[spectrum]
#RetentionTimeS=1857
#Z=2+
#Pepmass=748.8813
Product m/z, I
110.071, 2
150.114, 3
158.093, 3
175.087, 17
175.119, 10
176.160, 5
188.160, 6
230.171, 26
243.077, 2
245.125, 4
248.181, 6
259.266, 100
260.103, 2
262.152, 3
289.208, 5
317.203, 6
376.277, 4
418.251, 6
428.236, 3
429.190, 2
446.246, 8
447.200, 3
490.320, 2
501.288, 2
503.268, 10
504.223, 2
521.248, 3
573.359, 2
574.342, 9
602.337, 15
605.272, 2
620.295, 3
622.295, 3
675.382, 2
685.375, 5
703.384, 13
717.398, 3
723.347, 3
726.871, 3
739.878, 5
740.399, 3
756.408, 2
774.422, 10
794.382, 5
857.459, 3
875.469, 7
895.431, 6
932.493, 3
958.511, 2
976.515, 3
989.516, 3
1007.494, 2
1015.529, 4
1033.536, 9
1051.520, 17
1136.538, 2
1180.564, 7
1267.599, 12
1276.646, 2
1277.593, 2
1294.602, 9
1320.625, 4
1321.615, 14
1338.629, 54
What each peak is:
mz,ion
158.093,y1-NH3
175.119,y1
230.171,tag ion
245.125,y2-NH3
262.152,y2
289.208,a1
317.203,b1
418.251,a2
428.236,b2-H2O
446.246,b2
447.200,y3-NH3
503.268,b3
504.223,y4-NH3
521.248,y4
574.342,a4
602.337,b4
605.272,y5-NH3
622.295,y5
685.375,b5-H2O
703.384,b5
723.347,y6
739.878,precursor-H2O++
756.408,b6-H2O
774.422,b6
794.382,y7
857.459,b7-H2O
875.469,b7
895.431,y8
958.511,b8-H2O
976.515,b8
1015.529,b9-H2O
1033.536,b9
1051.520,y10
1180.564,y11
Top candidate: [TMT6plex]-SEGVTATTGW[Oxidation]SR
Confidence in the match: 90%
Precursor mass error: +0.7 ppm; Backbone bonds with an ion: 11 of 11; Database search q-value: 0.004; Precursor neutral mass: 1495.748 Da; Stretches of unproven order: none

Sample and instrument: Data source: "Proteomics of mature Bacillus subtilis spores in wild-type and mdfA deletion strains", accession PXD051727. Sampled organism(s): Bacillus subtilis PY79. Spores lysed in 8 M urea, reduced with TCEP, alkylated with chloroacetamide, digested with LysC and trypsin, C18 desalted, TMT10plex labelled, high-pH reversed-phase fractionated into 8 fractions; nano-UPLC C18 with Orbitrap Fusion Lumos HCD data-dependent acquisition. Protein cleavage by trypsin.